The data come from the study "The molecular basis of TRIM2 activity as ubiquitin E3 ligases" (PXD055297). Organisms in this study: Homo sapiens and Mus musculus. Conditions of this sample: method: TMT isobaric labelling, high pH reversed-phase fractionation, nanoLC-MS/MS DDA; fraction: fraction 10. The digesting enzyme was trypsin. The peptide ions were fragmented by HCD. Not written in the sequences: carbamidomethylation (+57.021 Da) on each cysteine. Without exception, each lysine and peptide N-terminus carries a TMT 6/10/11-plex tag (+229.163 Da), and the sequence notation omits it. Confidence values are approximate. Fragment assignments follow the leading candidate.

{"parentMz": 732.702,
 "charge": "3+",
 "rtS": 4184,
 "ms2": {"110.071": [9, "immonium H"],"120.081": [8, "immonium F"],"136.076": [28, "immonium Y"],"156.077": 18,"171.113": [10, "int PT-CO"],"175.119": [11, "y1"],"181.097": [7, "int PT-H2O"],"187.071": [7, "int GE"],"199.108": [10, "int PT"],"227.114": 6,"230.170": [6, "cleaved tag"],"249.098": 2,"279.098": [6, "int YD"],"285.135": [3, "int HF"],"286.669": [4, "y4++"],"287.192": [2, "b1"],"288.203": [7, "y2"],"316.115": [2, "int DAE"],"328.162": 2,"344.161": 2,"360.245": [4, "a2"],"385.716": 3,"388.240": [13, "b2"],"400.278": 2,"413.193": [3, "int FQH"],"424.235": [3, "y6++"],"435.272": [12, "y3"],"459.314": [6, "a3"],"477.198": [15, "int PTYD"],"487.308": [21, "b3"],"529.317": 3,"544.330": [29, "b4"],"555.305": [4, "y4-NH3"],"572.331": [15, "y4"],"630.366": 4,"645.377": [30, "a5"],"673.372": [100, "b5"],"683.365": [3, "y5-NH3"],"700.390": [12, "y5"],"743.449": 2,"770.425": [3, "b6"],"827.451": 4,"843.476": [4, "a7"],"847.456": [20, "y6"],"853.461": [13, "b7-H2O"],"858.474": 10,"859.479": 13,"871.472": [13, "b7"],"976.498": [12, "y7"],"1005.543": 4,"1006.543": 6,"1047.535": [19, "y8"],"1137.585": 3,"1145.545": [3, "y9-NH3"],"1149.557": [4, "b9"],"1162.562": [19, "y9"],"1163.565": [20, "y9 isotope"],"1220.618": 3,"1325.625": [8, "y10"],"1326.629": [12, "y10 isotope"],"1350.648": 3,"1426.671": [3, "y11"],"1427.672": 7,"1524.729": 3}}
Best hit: GTVGEPTYDAEFQHFLR 0.99
Modified residues: only the fixed ones
Elemental formula: C97[13C]4H147N24[15N]O30
Bond coverage: 16 of 16
Precursor neutral mass: 2195.084 Da